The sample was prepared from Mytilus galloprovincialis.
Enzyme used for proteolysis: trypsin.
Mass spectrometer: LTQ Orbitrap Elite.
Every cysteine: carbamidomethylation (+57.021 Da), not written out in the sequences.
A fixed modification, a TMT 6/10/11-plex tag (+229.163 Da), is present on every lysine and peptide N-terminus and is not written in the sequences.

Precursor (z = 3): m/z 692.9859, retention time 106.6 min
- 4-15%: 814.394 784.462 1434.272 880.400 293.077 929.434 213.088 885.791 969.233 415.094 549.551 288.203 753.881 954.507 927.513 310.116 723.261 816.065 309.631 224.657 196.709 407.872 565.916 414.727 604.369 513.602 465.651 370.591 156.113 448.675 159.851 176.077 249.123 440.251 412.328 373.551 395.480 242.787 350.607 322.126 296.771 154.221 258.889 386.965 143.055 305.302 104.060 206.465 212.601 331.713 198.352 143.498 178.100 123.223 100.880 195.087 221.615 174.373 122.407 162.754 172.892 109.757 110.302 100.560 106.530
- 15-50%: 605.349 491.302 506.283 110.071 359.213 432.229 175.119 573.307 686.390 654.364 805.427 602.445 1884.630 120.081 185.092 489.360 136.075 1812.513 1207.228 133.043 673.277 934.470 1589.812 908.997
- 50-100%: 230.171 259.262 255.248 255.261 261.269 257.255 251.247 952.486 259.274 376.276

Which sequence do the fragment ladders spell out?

Neutral precursor mass: 2075.936 Da, from m/z 692.9859 at charge 3+.

The y series goes from the C-terminus, and its starting value is water plus a proton (19.018):
y1 376.276: +357.258 = K(+229.16)
y2 491.302: +115.026 = D
y3 654.364: +163.062 = Y
y4 814.394: +160.030 = C(+57.02)
y5 929.434: +115.040 = D
From the final y ion to the whole peptide (MH+): 1147.51 = an unresolved gap

b ions, from the N-terminus, starting at a proton (1.007):
b1 359.213: +358.206 = E with the terminal +229.16
b2 506.283: +147.070 = F
b3 605.349: +99.066 = V
b5 880.400: +275.051 = perhaps C(+57.02) + D (order unknown)

The complement of y 929.434 lies 268.12 from b 880.400: perhaps H + M (order unknown)

So far the sequence reads EFV[275.051][268.12]DCYDK, with masses in place of the unread parts.

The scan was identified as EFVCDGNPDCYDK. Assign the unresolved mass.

The gap of 275.051 is C[Carbamidomethyl]D, calculated 275.058.
The gap of 268.12 is GNP, calculated 268.117.
Whole peptide: calculated 2075.933 Da, measured 2075.936.

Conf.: confident
Marked peaks: 230.171 (cleaved tag), 376.276 (y1), 605.349 (b3), 491.302 (y2), 506.283 (b2), 359.213 (b1), 654.364 (y3), 120.081 (imm F), 136.075 (imm Y), 133.043 (imm C(cam)), 814.394 (y4), 880.400 (b5), 929.434 (y5)